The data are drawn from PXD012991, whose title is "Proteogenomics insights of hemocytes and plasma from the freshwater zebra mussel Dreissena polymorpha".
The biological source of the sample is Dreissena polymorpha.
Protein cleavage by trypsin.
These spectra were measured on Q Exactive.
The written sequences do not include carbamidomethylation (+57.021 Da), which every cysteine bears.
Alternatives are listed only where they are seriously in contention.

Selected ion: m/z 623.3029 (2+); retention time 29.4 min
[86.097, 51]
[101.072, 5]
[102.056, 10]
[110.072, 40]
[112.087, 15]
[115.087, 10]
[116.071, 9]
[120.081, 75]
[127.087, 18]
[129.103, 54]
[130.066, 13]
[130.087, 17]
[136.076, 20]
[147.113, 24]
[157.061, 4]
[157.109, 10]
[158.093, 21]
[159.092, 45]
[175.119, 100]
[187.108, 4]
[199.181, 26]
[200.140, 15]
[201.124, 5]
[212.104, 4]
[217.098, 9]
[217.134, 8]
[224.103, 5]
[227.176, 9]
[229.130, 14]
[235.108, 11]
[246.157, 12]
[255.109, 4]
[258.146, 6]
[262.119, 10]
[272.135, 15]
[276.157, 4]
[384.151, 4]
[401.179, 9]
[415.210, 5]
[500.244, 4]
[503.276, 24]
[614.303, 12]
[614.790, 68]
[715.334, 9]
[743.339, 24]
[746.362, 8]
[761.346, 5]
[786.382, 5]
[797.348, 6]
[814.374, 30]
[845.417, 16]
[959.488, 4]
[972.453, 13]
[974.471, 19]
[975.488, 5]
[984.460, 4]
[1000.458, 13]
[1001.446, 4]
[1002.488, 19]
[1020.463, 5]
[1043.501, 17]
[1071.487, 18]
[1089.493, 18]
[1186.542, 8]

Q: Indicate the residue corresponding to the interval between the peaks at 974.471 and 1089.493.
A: The two peaks differ by 115.022; this matches aspartate (D), residue mass 115.027.

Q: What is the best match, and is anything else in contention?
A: RDEVNEAWAR [99%]

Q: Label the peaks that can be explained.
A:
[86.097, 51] none
[101.072, 5] none
[102.056, 10] Imm-E
[110.072, 40] none
[112.087, 15] Imm-R-NH3
[115.087, 10] none
[116.071, 9] none
[120.081, 75] none
[127.087, 18] none
[129.103, 54] none
[130.066, 13] none
[130.087, 17] none
[136.076, 20] none
[147.113, 24] none
[157.061, 4] none
[157.109, 10] y1-H2O
[158.093, 21] y1-NH3
[159.092, 45] Imm-W
[175.119, 100] y1
[187.108, 4] none
[199.181, 26] none
[200.140, 15] none
[201.124, 5] none
[212.104, 4] none
[217.098, 9] none
[217.134, 8] none
[224.103, 5] none
[227.176, 9] none
[229.130, 14] y2-NH3
[235.108, 11] none
[246.157, 12] y2
[255.109, 4] b2-NH3
[258.146, 6] none
[262.119, 10] none
[272.135, 15] b2
[276.157, 4] none
[384.151, 4] b3-NH3
[401.179, 9] b3
[415.210, 5] y3-NH3
[500.244, 4] b4
[503.276, 24] y4
[614.303, 12] precursor-H2O^2
[614.790, 68] precursor-NH3^2
[715.334, 9] a6
[743.339, 24] b6
[746.362, 8] y6
[761.346, 5] none
[786.382, 5] none
[797.348, 6] b7-NH3
[814.374, 30] b7
[845.417, 16] y7
[959.488, 4] none
[972.453, 13] a8
[974.471, 19] y8
[975.488, 5] none
[984.460, 4] none
[1000.458, 13] b8
[1001.446, 4] none
[1002.488, 19] none
[1020.463, 5] none
[1043.501, 17] none
[1071.487, 18] b9
[1089.493, 18] y9
[1186.542, 8] none

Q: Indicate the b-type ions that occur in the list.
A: b2, b3, b4, b6, b7, b8 and b9.

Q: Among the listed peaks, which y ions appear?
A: y1, y2, y4, y6, y7, y8 and y9.

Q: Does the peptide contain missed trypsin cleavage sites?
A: It contains 1, located after R1.

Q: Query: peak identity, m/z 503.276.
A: m/z 503.276, ion y4, the last 4 residues (AWAR), charge 1+.